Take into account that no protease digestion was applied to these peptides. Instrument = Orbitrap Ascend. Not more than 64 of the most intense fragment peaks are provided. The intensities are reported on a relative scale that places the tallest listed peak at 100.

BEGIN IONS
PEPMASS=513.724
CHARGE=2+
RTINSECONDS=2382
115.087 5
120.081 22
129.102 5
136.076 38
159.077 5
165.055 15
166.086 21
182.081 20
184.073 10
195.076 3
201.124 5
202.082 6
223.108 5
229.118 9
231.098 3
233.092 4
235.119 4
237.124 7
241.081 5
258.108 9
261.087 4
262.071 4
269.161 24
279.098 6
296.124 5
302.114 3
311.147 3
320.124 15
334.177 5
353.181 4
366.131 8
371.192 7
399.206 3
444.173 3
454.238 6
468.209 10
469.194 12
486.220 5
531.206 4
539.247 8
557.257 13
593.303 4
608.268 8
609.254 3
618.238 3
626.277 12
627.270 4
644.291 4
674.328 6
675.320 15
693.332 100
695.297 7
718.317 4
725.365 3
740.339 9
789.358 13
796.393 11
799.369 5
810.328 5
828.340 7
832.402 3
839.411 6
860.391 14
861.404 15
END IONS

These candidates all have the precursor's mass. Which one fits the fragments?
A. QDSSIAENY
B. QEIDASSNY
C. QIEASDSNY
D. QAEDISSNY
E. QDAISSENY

Option B, QEIDASSNY.

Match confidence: 0.99
Peak annotations:
imm(Y): 136.08
y1: 182.08
b2-NH3: 241.08
b2: 258.11
y2-NH3: 279.10
y2: 296.12
b3-H2O: 353.18
y3-NH3: 366.13
b3: 371.19
b4-H2O: 468.21
b4-NH3: 469.19
b4: 486.22
b5-H2O: 539.25
b5: 557.26
b6-H2O: 626.28
b6: 644.29
b8-NH3: 828.34